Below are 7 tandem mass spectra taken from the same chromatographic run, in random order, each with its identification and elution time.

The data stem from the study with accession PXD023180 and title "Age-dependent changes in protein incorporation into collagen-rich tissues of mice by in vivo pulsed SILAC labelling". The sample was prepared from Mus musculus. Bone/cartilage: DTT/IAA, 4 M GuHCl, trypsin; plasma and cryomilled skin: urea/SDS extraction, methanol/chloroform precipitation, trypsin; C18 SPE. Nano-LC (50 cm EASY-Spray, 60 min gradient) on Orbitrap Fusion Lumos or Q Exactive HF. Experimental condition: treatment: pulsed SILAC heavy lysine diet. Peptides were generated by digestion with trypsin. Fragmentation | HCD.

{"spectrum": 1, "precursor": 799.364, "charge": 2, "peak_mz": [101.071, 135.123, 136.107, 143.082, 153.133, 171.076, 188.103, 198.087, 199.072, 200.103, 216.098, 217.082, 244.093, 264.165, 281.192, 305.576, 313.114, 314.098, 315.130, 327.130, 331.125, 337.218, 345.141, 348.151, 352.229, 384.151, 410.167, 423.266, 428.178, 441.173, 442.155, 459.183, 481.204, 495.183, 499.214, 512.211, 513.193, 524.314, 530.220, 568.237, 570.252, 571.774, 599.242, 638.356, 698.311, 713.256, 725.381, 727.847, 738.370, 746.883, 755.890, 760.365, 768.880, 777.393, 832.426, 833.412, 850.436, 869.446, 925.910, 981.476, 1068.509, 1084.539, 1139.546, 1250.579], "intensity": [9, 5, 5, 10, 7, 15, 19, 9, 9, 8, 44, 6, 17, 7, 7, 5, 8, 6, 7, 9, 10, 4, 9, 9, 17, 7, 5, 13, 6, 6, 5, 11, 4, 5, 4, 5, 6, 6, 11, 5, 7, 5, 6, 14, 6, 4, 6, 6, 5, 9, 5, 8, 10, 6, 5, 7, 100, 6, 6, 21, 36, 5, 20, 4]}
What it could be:
1. NTDQASMPDNTAAQK[Label:13C(6)] - secure
Identified fragments:
850.436,y8
216.098,b2
1068.509,y10
981.476,y9
1139.546,y11
188.103,a2
244.093,DQ internal
352.229,y3
638.356,y6
423.266,y4
530.220,b5
459.183,b4
331.125,b3
143.082,AA internal
327.130,PDN internal
198.087,b2-H2O
199.072,b2-NH3
345.141,TDQ internal
101.071,imm Q
313.114,b3-H2O
200.103,QA internal
153.133,y1
833.412,y8-NH3
315.130,DQA internal
264.165,y2-NH3
570.252,PDNTAA internal
281.192,y2
513.193,b5-NH3
441.173,b4-H2O
428.178,PDNT internal
524.314,y5
217.082,TD internal
314.098,b3-NH3
599.242,b6-H2O
512.211,b5-H2O
442.155,b4-NH3
136.107,y1-NH3
832.426,y8-H2O
135.123,y1-H2O
1250.579,y12-NH3
499.214,PDNTA internal
RT (min): 25.0

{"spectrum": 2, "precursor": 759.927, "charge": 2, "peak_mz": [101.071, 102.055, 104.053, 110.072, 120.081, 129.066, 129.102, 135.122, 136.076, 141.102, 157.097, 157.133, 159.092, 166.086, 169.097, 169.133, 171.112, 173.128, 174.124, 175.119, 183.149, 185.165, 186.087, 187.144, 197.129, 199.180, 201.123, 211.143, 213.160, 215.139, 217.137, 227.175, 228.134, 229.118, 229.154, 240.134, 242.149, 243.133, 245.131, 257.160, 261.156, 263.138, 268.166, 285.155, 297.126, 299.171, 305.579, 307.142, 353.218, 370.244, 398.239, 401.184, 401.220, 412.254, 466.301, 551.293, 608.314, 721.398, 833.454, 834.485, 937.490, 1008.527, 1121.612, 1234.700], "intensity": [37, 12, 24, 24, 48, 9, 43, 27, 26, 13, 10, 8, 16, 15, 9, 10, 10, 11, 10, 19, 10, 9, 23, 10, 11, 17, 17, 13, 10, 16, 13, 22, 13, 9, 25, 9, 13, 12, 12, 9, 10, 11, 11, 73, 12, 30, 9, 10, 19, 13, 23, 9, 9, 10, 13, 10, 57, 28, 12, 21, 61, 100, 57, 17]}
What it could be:
1. VGQLLACLIGTQFR - secure
Identified fragments:
1008.527,y9
285.155,b3
937.490,y8
1121.612,y10
608.314,y5
120.081,imm F
129.102,a2
101.071,imm Q
299.171,GQL internal
721.398,y6
186.087,GQ internal
398.239,b4
227.175,LL internal
834.485,y7
175.119,y1
199.180,LL-CO internal
1234.700,y11
370.244,a4
242.149,QL internal
551.293,y4
412.254,GQLL internal
157.097,b2
171.112,IG internal
257.160,a3
401.220,LLAC internal
RT (min): 65.6

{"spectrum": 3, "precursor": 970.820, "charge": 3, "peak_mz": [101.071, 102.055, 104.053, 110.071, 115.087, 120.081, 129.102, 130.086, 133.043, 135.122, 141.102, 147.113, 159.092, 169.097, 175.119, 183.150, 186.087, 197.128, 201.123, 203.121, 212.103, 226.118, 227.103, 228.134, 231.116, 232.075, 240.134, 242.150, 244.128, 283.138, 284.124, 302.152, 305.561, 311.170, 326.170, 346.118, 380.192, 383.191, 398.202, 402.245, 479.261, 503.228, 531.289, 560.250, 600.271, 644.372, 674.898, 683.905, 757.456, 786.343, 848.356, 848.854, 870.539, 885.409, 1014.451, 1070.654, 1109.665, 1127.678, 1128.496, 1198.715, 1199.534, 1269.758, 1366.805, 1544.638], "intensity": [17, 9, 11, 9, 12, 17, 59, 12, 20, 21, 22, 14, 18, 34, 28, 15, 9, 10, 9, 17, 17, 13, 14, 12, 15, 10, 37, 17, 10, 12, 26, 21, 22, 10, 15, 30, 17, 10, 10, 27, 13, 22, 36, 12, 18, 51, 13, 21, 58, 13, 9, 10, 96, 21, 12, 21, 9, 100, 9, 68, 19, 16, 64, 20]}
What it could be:
1. KDC[Carbamidomethyl]VGPEVENAC[Carbamidomethyl]ANPAAGTVILLENLR - secure
Identified fragments:
1127.678,y10
870.539,y7
1198.715,y11
1366.805,y13
757.456,y6
644.372,y5
240.134,PAA internal
531.289,y4
169.097,PA internal
346.118,NAC[Carbamidomethyl] internal
175.119,y1
402.245,y3
284.124,GPE internal
503.228,b4
141.102,PA-CO internal
885.409,b8
1070.654,y9
683.905,y13²⁺
133.043,imm C(cam)
1544.638,b14
1199.534,b11
600.271,b11²⁺
212.103,NP internal
1269.758,y12
326.170,PEV internal
227.103,b2-NH3
786.343,b7
226.118,b2-H2O
674.898,y13-H2O²⁺
560.250,b5
228.134,NL internal
283.138,ANP internal
1014.451,b9
848.854,b16-NH3²⁺ M+1
232.075,AC[Carbamidomethyl] internal
244.128,b2
398.202,PAAGT internal
383.191,VGPE internal
201.123,TV internal
1109.665,y10-H2O
1128.496,b10
102.055,imm E
186.087,NA internal
848.356,b16-NH3²⁺
RT (min): 60.0

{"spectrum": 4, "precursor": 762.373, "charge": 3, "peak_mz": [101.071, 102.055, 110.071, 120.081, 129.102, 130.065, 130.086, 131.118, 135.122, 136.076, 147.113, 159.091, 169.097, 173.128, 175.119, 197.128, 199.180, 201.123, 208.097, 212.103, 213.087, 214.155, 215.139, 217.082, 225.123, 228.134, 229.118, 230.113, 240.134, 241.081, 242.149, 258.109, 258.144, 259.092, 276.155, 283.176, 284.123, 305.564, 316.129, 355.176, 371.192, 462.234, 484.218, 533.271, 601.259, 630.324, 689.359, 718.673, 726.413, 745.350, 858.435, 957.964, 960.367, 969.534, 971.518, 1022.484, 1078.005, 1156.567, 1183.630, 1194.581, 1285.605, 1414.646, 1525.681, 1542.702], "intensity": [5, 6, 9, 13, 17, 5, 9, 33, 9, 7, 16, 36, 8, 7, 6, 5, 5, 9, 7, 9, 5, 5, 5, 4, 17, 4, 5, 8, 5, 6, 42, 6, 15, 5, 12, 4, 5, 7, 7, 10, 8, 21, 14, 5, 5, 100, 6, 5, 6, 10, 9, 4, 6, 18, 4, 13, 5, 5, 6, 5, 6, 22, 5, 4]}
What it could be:
1. IQEEEWDRDLLLDPAWEK - secure
Identified fragments:
630.324,y5
242.149,b2
159.091,imm W
462.234,y3
225.123,b2-NH3
129.102,y1-H2O
147.113,y1
258.144,y2-H2O
484.218,PAWE internal
1022.484,y16²⁺
276.155,y2
355.176,PAW internal
745.350,y6
130.086,y1-NH3
201.123,DL-CO internal
858.435,y7
230.113,QE-CO internal
169.097,PA internal
371.192,b3
316.129,EW internal
258.109,QE internal
241.081,EE-H2O internal
102.055,imm E
1078.005,y17-NH3²⁺
284.123,DPA internal
533.271,y4
214.155,a2
213.087,DP internal
101.071,imm Q
259.092,EE internal
601.259,b9²⁺
229.118,DL internal
971.518,y8
957.964,y15²⁺
RT (min): 57.9

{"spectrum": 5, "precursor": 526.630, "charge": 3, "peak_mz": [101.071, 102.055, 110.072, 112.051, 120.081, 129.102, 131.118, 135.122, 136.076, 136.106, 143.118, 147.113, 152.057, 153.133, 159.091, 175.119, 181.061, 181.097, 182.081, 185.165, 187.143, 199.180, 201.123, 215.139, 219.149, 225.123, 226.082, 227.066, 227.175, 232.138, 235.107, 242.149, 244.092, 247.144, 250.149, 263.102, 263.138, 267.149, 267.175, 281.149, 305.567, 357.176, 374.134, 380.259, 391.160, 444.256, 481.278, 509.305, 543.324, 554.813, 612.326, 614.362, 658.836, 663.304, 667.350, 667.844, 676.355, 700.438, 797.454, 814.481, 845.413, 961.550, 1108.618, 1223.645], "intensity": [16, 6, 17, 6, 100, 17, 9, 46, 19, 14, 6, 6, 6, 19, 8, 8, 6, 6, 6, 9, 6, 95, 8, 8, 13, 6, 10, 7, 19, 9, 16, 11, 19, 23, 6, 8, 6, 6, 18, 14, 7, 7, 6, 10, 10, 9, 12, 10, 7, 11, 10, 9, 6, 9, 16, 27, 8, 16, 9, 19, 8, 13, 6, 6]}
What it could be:
1. LLQDFFNGK[Label:13C(6)]ELNK[Label:13C(6)] - secure
Identified fragments:
120.081,imm F
199.180,a2
135.122,y1-H2O
667.844,y11-NH3²⁺
153.133,y1
244.092,QD internal
227.175,b2
814.481,y7
267.175,y2
235.107,DF-CO internal
101.071,imm Q
700.438,y6
667.350,y11-H2O²⁺
136.106,y1-NH3
961.550,y8
481.278,y8²⁺
242.149,LQ internal
554.813,y9²⁺
391.160,QDF internal
612.326,y10²⁺
509.305,y4
380.259,y3
797.454,y7-NH3
676.355,y11²⁺
263.102,DF internal
357.176,LQD internal
1108.618,y9
102.055,imm E
1223.645,y10
250.149,y2-NH3
RT (min): 46.6

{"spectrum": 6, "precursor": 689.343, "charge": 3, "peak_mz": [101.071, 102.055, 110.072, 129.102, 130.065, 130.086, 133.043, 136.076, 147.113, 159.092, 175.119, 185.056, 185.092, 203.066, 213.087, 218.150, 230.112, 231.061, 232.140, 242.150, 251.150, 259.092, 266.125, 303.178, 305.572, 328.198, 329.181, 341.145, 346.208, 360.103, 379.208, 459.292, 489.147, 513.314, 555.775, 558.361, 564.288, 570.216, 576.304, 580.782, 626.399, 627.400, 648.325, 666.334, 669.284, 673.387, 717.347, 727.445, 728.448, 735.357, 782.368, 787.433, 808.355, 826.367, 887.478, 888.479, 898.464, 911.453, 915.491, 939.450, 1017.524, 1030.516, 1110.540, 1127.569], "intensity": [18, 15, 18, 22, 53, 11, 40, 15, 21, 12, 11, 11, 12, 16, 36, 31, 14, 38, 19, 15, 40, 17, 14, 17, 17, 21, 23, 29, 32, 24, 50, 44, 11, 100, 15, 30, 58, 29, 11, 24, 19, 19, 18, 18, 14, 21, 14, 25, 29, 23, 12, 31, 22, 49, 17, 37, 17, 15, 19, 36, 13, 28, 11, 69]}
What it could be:
1. LHQWTC[Carbamidomethyl]LPDQNDVIQAK - secure
Identified fragments:
1127.569,y10
564.288,y10²⁺
379.208,b3
826.367,b6
459.292,y4
251.150,b2
133.043,imm C(cam)
213.087,PD internal
939.450,b7
346.208,y3
218.150,y2
787.433,y7
558.361,y5
570.216,PDQND internal
341.145,PDQ internal
1030.516,y9
329.181,y3-NH3
129.102,y1-H2O
808.355,b6-H2O
673.387,y6
147.113,y1
328.198,y3-H2O
915.491,y8
648.325,b5-H2O
101.071,imm Q
666.334,b5
110.072,imm H
898.464,y8-NH3
555.775,y10-NH3²⁺
242.150,IQ internal
911.453,a7
266.125,HQ internal
669.284,PDQNDV internal
185.092,PD-CO internal
159.092,imm W
1110.540,y10-NH3
130.086,y1-NH3
RT (min): 42.6

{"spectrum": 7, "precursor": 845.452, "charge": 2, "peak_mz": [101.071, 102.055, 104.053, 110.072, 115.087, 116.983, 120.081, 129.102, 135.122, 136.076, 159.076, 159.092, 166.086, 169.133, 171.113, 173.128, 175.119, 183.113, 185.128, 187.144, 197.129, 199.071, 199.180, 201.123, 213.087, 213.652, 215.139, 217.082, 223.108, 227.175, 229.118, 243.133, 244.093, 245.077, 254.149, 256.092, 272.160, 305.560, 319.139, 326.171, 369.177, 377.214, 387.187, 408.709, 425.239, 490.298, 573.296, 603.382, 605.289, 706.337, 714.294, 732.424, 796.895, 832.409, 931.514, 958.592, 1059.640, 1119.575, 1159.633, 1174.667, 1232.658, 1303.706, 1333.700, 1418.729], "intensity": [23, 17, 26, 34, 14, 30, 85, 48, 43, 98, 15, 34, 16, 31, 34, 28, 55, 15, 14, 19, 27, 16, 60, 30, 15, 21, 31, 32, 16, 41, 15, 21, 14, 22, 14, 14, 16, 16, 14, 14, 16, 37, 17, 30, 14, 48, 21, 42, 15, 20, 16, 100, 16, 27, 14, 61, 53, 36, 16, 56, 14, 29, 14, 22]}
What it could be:
1. LGTDEDTLIEILTTR - secure
Identified fragments:
732.424,y6
958.592,y8
1174.667,y10
175.119,y1
1059.640,y9
490.298,y4
603.382,y5
377.214,y3
171.113,b2
1303.706,y11
1418.729,y12
102.055,imm E
387.187,b4
369.177,b4-H2O
272.160,b3
714.294,b7-H2O
254.149,b3-H2O
RT (min): 69.8